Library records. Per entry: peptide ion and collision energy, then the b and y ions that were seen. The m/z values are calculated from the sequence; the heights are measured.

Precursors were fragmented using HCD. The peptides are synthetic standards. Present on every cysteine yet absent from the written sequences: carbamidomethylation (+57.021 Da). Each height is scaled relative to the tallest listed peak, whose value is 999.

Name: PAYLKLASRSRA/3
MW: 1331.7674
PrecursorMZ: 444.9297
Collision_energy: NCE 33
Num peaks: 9
169.097 180 b2
332.160 60 b3
380.725 50 y7++
444.772 280 y8++
501.314 300 y9++
582.846 999 y10++
618.365 929 y11++
647.358 20 y6
760.442 10 y7

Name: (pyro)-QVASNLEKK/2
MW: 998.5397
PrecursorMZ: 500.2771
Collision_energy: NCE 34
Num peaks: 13
147.113 250 y1
211.108 999 b2
275.208 529 y2
282.145 370 b3
316.192 50 y5++
359.708 310 y6++
369.177 100 b4
404.250 230 y3
483.220 140 b5
517.334 300 y4
596.304 230 b6
631.377 350 y5
718.409 639 y6

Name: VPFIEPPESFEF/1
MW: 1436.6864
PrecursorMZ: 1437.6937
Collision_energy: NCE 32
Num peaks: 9
197.128 30 b2
344.197 60 b3
457.281 40 b4
586.324 70 b5
683.376 20 b6
755.325 60 y6
852.377 999 y7
909.472 10 b8
981.420 10 y8

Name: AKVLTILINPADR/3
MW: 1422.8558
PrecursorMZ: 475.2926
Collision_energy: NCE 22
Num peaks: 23
175.119 30 y1
200.139 50 b2
229.622 230 y4++
286.643 180 y5++
290.146 20 y2
313.715 10 b6++
343.185 100 y6++
361.183 50 y3
370.257 140 b7++
399.727 50 y7++
412.292 60 b4
426.799 60 b8++
456.269 10 y8++
458.236 999 y4
483.821 40 b9++
513.340 70 b5
572.279 819 y5
626.424 420 b6
685.363 290 y6
739.508 789 b7
798.447 70 y7
852.592 180 b8
966.635 50 b9

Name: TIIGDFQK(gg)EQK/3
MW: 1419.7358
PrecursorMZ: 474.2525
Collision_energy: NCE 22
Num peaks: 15
147.113 20 y1
215.139 160 b2
275.171 20 y2
404.214 20 y3
461.243 30 y6++
500.271 10 b5
518.757 30 y7++
547.267 150 y8++
603.809 999 y9++
646.352 40 y4
647.340 10 b6
660.351 30 y10++
774.410 20 y5
921.479 10 y6
1093.527 10 y8

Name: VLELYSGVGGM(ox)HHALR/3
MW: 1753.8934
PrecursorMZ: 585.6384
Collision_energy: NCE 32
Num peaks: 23
175.119 260 y1
213.160 869 b2
288.203 120 y2
342.202 430 b3
359.240 190 y3
419.211 30 y7++
447.722 310 y8++
455.286 70 b4
496.299 220 y4
497.256 110 y9++
525.767 410 y10++
569.283 999 y11++
633.358 140 y5
650.814 899 y12++
698.838 30 b13++
707.356 509 y13++
771.878 509 y14++
828.420 130 y15++
837.415 90 y7
894.436 420 y8
1050.526 150 y10
1137.558 140 y11
1300.621 40 y12

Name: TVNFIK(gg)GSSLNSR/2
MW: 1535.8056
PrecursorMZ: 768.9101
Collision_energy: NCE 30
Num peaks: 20
175.119 40 y1
201.123 120 b2
262.151 40 y2
315.166 300 b3
376.194 60 y3
462.235 250 b4
481.754 50 y8++
489.278 40 y4
538.296 110 y9++
575.319 60 b5
576.310 110 y5
611.831 150 y10++
663.342 120 y6
668.852 290 y11++
720.363 999 y7
817.457 50 b6
962.501 919 y8
1075.585 330 y9
1222.654 180 y10
1336.697 160 y11

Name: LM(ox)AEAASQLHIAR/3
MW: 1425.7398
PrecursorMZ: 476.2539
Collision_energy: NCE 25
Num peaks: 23
175.119 30 y1
246.156 60 y2
248.653 40 y4++
261.127 260 b2
305.195 20 y5++
332.164 50 b3
359.240 80 y3
412.741 80 y7++
448.259 120 y8++
461.206 20 b4
483.778 270 y9++
496.299 160 y4
532.244 10 b5
548.299 180 y10++
583.817 999 y11++
603.281 10 b6
609.383 80 y5
657.335 190 y12++
737.442 40 y6
818.371 10 b8
824.474 90 y7
895.511 50 y8
966.548 60 y9

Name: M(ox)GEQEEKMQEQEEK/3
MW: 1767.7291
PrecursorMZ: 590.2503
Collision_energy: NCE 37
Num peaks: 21
147.113 739 y1
205.064 500 b2
276.155 679 y2
334.107 440 b3
405.198 270 y3
462.165 90 b4
525.250 310 y8++
533.257 390 y4
591.208 110 b5
654.293 110 y10++
662.299 659 y5
718.322 100 y11++
720.250 50 b6
782.843 40 y12++
790.358 749 y6
811.354 190 y13++
921.398 999 y7
1049.493 260 y8
1107.445 60 b9
1178.536 120 y9
1307.578 60 y10

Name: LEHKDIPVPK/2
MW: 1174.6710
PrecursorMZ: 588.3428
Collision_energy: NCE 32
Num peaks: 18
147.113 250 y1
243.134 40 b2
244.166 999 y2
343.234 20 y3
380.193 100 b3
417.229 50 b7++
440.287 70 y4
466.764 410 b8++
467.279 430 y8++
508.288 50 b4
515.290 10 b9++
531.801 60 y9++
623.315 110 b5
668.398 60 y6
736.399 220 b6
796.493 100 y7
833.452 70 b7
932.520 480 b8

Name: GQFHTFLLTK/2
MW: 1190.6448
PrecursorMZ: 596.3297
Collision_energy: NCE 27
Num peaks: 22
147.113 490 y1
186.087 999 b2
248.160 869 y2
333.156 160 b3
361.245 280 y3
416.211 40 b7++
430.255 559 y7++
470.215 250 b4
472.753 40 b8++
474.329 130 y4
503.790 999 y8++
523.277 80 b9++
567.819 80 y9++
571.262 180 b5
621.397 280 y5
718.331 200 b6
722.445 849 y6
831.415 539 b7
859.504 849 y7
944.499 609 b8
1006.572 769 y8
1045.547 220 b9

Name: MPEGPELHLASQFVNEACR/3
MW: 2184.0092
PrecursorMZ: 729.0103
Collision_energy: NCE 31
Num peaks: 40
175.119 210 y1
229.101 170 b2
335.150 80 y2
358.143 330 b3
374.674 20 y6++
406.187 300 y3
415.165 80 b4
446.205 490 b8++
448.208 20 y7++
502.747 190 b9++
512.237 10 y8++
535.229 200 y4
538.266 170 b10++
581.782 50 b11++
641.260 50 b6
645.811 120 b12++
649.272 999 y5
716.344 220 y12++
719.345 70 b13++
748.341 729 y6
754.344 170 b7
772.886 80 y13++
837.407 20 y14++
885.933 170 y15++
891.403 180 b8
895.409 669 y7
914.444 420 y16++
978.965 240 y17++
1004.487 50 b9
1023.468 200 y8
1027.492 500 y18++
1075.524 50 b10
1110.500 699 y9
1162.556 40 b11
1181.537 789 y10
1290.615 40 b12
1294.621 330 y11
1431.680 160 y12
1544.764 30 y13
1673.806 20 y14

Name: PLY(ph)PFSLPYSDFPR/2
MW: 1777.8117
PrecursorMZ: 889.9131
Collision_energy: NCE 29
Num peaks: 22
175.119 20 y1
211.144 260 b2
272.172 50 y2
419.240 180 y3
454.174 969 b3
551.227 20 b4
621.299 40 y5
663.330 60 y11++
698.295 70 b5
784.362 20 y6
784.845 130 y12++
785.327 80 b6
841.387 20 y13++
881.415 789 y7
898.411 100 b7
994.499 150 y8
995.464 30 b8
1081.531 170 y9
1228.600 90 y10
1325.652 999 y11
1360.586 30 b11
1568.682 130 y12